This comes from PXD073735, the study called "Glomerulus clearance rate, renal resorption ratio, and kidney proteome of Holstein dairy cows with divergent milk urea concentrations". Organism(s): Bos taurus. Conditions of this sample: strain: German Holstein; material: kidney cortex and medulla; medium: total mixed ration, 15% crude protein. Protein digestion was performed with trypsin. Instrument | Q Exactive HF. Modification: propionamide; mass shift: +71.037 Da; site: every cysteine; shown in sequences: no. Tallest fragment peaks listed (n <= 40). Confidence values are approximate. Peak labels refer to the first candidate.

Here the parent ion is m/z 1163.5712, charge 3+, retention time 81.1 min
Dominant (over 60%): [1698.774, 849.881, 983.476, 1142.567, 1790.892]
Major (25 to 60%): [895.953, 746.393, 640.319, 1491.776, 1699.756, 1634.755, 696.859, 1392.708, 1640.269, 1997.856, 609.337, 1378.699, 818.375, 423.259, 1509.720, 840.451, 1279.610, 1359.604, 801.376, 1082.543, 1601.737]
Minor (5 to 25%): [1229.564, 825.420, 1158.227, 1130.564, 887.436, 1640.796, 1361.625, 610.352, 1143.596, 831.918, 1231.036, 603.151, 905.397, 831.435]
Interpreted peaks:
y3 +YLK	423.26
y4 +W	609.34
y6 +SE	825.42
y8 +SA	983.48
y9 +V	1082.54
y10 +M(ox)	1229.56
y14	1698.77
y14^2+	849.88
y17 +GNQ	1997.86
b7	801.38
b10 +IID	1142.57
b11 +H	1279.61
b11^2+	640.32
b12 +I	1392.71
b12^2+	696.86
b13 +V	1491.78
b13^2+	746.39
b15^2+ +GN	831.92
b16 +Q	1790.89
b16^2+	895.95
y14-CH4SO	1634.76
y15-NH3^2+	905.40
b16-NH3^2+	887.44
Ranking:
1. LPSCSLEIIDHIVGNQPDQEM(ox)VSASEWYLK (90%)
Mods: oxidation on M21
Formula: C153H238N38O51S2
Monoisotopic mass: 3487.6640 Da
Matched intensity: 70%
Bond coverage: 13 of 29
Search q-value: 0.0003
Species: Bos taurus
Observed mass: 3487.692 Da